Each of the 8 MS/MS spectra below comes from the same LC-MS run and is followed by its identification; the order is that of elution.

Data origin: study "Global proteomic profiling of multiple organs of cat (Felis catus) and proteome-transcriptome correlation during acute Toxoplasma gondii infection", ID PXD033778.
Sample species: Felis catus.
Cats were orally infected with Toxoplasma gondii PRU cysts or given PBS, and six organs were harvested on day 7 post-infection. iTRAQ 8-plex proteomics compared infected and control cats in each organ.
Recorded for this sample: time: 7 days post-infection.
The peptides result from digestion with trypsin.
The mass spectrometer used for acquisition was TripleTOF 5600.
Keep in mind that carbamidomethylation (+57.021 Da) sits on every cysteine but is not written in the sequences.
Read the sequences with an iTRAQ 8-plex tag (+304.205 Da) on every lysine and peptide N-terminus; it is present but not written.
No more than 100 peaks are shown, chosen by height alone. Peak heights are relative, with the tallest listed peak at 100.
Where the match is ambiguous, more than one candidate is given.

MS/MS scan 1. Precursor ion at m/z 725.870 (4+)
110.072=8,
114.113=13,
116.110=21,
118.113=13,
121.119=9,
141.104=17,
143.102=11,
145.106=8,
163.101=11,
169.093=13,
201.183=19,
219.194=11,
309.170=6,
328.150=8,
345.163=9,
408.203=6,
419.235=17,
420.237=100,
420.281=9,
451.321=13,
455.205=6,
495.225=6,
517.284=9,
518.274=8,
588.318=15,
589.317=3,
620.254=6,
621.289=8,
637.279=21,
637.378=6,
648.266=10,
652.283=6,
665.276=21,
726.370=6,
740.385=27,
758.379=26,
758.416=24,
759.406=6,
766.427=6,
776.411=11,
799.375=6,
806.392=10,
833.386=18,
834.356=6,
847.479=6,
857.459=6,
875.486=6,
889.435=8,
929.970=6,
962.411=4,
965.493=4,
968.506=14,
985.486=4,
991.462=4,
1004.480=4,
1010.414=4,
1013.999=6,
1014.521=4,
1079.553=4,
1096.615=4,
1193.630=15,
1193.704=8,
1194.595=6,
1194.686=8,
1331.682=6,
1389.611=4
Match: DPATSVPAPAACQHPQTTEGEK [90%]
Modifications: only the fixed ones; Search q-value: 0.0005; Precursor neutral mass: 2899.451 Da; Order not fixed by the main ion series: T4-S5, P7-H14, P15-Q16, G20-E21
Peak annotations: 110.072 (imm(H)); 114.113 (tag reporter); 116.110 (tag reporter); 118.113 (tag reporter); 121.119 (tag reporter); 420.237 (b1); 451.321 (y1); 517.284 (b2); 588.318 (b3); 589.317 (b3 13C); 637.378 (y3); 665.276 (int. PAACQH); 766.427 (y4); 776.411 (b5); 847.479 (a6); 857.459 (b6-18); 875.486 (b6); 968.506 (y6); 1004.480 (y16-18^2+); 1079.553 (y7-17); 1193.630 (y8)

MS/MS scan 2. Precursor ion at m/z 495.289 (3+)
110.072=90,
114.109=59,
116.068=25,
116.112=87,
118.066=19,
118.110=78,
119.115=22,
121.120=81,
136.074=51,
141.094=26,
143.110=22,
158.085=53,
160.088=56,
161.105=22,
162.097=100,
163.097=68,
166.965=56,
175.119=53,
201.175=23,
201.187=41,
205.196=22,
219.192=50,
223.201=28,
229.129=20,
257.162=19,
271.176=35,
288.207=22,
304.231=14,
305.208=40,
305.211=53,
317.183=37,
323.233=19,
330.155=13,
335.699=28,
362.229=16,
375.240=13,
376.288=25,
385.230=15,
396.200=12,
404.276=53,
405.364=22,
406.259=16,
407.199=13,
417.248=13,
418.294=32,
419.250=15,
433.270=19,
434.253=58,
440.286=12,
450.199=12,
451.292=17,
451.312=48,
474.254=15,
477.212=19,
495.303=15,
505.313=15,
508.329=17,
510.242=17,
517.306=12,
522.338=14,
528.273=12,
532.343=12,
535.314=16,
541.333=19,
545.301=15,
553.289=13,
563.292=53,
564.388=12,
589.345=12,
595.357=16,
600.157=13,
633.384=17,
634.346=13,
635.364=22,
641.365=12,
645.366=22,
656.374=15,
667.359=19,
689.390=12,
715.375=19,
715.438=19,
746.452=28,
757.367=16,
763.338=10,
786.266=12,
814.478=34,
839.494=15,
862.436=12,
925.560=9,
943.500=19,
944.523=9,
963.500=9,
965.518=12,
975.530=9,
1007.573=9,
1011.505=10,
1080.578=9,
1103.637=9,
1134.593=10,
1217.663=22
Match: VHEVAVQELR [99%]
Modifications: only the fixed ones; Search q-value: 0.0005; Precursor neutral mass: 1482.845 Da; Order not fixed by the main ion series: A5-V6
Peak annotations: 110.072 (imm(H)); 114.109 (tag reporter); 116.112 (tag reporter); 118.110 (tag reporter); 119.115 (tag reporter); 121.120 (tag reporter); 175.119 (y1); 271.176 (b2^2+); 288.207 (y2); 305.211 (cleaved tag); 335.699 (b3^2+); 376.288 (a1); 385.230 (b4^2+); 404.276 (b1); 417.248 (y3); 528.273 (y4-17); 541.333 (b2); 545.301 (y4); 814.478 (y7); 1080.578 (y9)

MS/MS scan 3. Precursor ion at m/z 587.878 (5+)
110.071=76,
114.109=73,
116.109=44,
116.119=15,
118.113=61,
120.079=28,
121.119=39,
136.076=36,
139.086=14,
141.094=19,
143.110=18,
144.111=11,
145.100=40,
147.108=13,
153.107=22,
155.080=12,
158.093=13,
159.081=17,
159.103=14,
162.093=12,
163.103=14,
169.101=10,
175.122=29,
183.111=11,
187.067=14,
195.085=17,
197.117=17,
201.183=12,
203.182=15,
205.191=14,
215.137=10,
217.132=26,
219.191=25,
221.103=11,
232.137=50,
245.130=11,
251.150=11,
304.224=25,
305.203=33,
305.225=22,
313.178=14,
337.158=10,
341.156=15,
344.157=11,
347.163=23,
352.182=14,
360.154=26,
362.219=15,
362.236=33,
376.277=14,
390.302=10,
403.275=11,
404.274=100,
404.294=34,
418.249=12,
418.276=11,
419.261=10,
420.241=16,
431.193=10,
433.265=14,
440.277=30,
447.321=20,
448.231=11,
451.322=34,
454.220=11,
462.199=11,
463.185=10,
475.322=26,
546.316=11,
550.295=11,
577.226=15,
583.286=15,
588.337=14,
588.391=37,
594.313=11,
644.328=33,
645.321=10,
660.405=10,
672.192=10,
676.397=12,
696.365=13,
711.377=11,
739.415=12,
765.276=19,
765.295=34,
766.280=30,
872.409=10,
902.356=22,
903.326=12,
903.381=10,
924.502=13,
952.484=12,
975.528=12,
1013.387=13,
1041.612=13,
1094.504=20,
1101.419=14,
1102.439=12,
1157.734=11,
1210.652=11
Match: VPFDAATLHTSTAM(ox)AAQHGMDDDGR [90%]
Modifications: oxidation on M14; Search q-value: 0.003; Precursor neutral mass: 2934.354 Da; Order not fixed by the main ion series: P2-A15, A16-Q17, G19-M20
Peak annotations: 110.071 (imm(H)); 114.109 (tag reporter); 116.109 (tag reporter); 116.119 (tag reporter); 118.113 (tag reporter); 121.119 (tag reporter); 158.093 (y1-17); 175.122 (y1); 232.137 (y2); 337.158 (int. AQH); 347.163 (y3); 360.154 (int. PFD); 376.277 (a1); 404.274 (b1); 462.199 (y4); 577.226 (y5); 765.276 (y7); 902.356 (y8); 1013.387 (y9-17); 1101.419 (y10)

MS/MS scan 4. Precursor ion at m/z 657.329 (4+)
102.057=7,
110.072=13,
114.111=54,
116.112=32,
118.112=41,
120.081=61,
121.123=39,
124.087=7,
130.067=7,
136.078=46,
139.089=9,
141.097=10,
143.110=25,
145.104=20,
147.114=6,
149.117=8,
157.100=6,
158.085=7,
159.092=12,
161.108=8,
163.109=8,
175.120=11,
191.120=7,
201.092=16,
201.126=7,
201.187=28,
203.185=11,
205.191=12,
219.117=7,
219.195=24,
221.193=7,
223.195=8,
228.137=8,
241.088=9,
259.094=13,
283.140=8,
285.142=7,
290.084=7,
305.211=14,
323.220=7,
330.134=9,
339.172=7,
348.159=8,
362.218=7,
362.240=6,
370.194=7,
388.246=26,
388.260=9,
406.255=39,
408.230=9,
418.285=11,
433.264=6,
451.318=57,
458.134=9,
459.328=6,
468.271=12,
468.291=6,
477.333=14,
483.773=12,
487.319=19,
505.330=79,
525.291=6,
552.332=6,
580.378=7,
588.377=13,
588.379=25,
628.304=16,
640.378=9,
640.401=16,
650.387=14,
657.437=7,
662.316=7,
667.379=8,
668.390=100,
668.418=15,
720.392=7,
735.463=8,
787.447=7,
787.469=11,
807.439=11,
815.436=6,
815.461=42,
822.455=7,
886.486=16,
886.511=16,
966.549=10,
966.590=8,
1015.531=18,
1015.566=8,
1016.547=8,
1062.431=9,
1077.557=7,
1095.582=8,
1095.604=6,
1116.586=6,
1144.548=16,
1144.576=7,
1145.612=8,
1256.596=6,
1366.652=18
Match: TVYFAEEVQCEGSSFHK [99%]
Modifications: only the fixed ones; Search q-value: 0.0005; Precursor neutral mass: 2625.287 Da; Order not fixed by the main ion series: V8-Q9, G12-F15
Peak annotations: 110.072 (imm(H)); 114.111 (tag reporter); 116.112 (tag reporter); 118.112 (tag reporter); 121.123 (tag reporter); 136.078 (imm(Y)); 259.094 (int. EE); 305.211 (cleaved tag); 406.255 (b1); 451.318 (y1); 477.333 (a2); 483.773 (y6^2+); 487.319 (b2-18); 505.330 (b2); 588.377 (y2); 628.304 (y8^2+); 640.401 (a3); 650.387 (b3-18); 668.390 (b3); 787.469 (a4); 815.461 (b4); 886.486 (b5); 966.549 (y6); 1015.531 (b6); 1077.557 (y7-18); 1095.582 (y7); 1116.586 (a7); 1144.576 (b7); 1366.652 (y9-17)

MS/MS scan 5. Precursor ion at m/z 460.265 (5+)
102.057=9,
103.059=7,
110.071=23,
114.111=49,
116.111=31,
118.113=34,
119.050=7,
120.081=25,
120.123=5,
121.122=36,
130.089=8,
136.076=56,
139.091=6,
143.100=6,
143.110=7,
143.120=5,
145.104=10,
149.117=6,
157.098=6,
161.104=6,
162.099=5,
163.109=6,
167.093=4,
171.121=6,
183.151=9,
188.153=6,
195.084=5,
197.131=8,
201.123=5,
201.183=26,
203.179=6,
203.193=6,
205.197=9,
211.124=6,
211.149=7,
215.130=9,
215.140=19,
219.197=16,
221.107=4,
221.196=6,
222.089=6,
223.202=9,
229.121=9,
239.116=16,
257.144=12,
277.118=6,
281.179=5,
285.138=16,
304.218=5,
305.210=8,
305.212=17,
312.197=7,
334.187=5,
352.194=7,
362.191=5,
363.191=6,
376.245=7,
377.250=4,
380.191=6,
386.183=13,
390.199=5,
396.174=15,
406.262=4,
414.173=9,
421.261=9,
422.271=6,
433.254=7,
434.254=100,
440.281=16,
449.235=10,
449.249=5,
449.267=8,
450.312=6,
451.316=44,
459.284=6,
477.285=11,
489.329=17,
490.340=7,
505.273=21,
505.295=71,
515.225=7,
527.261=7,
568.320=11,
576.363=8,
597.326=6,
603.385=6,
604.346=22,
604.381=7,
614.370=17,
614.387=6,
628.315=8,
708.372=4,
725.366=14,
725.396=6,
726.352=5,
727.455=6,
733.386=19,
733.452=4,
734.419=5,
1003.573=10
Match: EAVELPLTHFELYK [90%]
Modifications: only the fixed ones; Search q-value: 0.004; Precursor neutral mass: 2296.289 Da; Order not fixed by the main ion series: V3-H9, F10-E11
Peak annotations: 110.071 (imm(H)); 114.111 (tag reporter); 116.111 (tag reporter); 118.113 (tag reporter); 120.123 (tag reporter); 121.122 (tag reporter); 136.076 (imm(Y)); 305.212 (cleaved tag); 334.187 (int. LTH-18); 352.194 (int. LTH); 386.183 (int. THF); 390.199 (int. FEL); 406.262 (a1); 414.173 (int. HFE); 434.254 (b1); 449.249 (int. PLTH); 451.316 (y1); 505.295 (b2); 515.225 (int. THFE); 527.261 (int. HFEL); 576.363 (a3); 614.387 (y2); 727.455 (y3); 1003.573 (y5)

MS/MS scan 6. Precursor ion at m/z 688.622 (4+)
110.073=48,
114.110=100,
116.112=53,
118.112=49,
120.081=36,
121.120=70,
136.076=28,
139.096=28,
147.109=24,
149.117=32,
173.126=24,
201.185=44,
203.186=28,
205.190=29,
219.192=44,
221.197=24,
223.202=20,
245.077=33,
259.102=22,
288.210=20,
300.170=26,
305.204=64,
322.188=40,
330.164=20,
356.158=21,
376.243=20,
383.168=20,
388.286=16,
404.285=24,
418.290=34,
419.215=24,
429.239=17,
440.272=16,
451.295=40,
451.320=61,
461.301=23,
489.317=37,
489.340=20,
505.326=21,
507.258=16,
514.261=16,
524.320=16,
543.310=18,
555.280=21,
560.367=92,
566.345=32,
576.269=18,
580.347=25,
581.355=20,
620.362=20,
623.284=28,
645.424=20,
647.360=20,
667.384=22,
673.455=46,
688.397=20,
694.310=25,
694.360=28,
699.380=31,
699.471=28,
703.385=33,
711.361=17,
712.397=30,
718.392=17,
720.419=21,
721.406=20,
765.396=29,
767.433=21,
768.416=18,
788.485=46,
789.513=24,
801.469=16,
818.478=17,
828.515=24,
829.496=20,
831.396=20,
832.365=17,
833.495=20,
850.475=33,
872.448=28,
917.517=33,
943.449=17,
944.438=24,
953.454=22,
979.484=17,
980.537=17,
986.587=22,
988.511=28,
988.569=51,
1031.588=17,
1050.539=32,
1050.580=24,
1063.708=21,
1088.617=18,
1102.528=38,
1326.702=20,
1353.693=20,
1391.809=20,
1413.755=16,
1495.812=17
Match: ALALDEAVSQSAQIAEFHDK [99%]
Modifications: only the fixed ones; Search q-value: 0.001; Precursor neutral mass: 2750.459 Da; Order not fixed by the main ion series: V8-I14, A15-E16, F17-H18
Peak annotations: 110.073 (imm(H)); 114.110 (tag reporter); 116.112 (tag reporter); 118.112 (tag reporter); 121.120 (tag reporter); 376.243 (b1); 451.320 (y1); 489.340 (b2); 560.367 (b3); 566.345 (y2); 673.455 (b4); 788.485 (b5); 850.475 (y4); 917.517 (b6); 988.569 (b7); 1050.539 (y6)

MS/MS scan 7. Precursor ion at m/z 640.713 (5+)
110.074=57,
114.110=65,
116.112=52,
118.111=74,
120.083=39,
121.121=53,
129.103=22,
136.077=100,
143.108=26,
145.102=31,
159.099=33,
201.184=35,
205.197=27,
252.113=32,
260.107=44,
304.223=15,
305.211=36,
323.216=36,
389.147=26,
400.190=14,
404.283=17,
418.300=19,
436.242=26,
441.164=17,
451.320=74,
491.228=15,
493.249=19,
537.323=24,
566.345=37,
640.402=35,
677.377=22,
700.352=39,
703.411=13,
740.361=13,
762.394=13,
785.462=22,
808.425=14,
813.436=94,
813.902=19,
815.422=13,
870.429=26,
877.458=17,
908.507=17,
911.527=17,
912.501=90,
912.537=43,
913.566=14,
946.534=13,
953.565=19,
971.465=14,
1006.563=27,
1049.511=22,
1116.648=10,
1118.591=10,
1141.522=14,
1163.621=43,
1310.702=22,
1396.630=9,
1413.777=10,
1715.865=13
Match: MTYLVHNFEEGGGVAMGMYNQDK [90%]
Modifications: only the fixed ones; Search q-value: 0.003; Precursor neutral mass: 3198.529 Da; Order not fixed by the main ion series: M1-Y3, H6-N7, E9-G13, V14-G17, M18-Q21
Peak annotations: 110.074 (imm(H)); 114.110 (tag reporter); 116.112 (tag reporter); 118.111 (tag reporter); 121.121 (tag reporter); 136.077 (imm(Y)); 260.107 (int. AMG); 451.320 (y1); 566.345 (y2); 677.377 (y3-17); 700.352 (b3); 813.436 (b4); 870.429 (b13^2+); 912.501 (b5); 1049.511 (b17^2+); 1163.621 (b7); 1310.702 (b8)

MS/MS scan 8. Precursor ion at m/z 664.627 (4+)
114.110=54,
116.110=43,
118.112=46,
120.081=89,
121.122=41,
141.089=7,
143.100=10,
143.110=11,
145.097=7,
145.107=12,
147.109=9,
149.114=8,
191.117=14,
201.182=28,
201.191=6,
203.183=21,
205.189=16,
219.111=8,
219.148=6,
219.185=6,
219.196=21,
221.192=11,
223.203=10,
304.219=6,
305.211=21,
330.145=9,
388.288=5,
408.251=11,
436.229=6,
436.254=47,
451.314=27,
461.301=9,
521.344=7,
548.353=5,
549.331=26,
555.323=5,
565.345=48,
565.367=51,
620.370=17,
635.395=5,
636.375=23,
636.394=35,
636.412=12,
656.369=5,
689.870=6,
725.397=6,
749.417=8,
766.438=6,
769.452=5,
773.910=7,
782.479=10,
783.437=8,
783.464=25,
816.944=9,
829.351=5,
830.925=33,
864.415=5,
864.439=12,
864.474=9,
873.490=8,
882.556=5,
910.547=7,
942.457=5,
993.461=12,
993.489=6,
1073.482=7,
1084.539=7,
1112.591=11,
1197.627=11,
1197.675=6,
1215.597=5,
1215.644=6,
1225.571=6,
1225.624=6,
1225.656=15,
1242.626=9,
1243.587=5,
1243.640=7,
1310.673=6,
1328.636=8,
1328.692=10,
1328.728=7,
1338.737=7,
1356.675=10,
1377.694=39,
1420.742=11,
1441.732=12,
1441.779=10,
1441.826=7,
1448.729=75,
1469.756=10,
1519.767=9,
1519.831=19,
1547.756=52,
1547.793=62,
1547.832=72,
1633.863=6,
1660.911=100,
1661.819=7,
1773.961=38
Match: MLAEDELRDAVLLVFANK [99%]
Modifications: only the fixed ones; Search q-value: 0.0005; Precursor neutral mass: 2654.479 Da; Order not fixed by the main ion series: L7-D9
Peak annotations: 114.110 (tag reporter); 116.110 (tag reporter); 118.112 (tag reporter); 121.122 (tag reporter); 191.117 (int. FA-28); 219.111 (int. FA); 305.211 (cleaved tag); 408.251 (a1); 436.254 (b1); 451.314 (y1); 521.344 (a2); 549.331 (b2); 565.367 (y2); 620.370 (b3); 636.375 (y14^3+); 636.394 (y3); 749.417 (b4); 766.438 (y4-17); 783.464 (y4); 864.439 (b5); 993.489 (b6); 1377.694 (b9); 1420.742 (a10); 1448.729 (b10); 1547.793 (b11); 1660.911 (b12); 1773.961 (b13)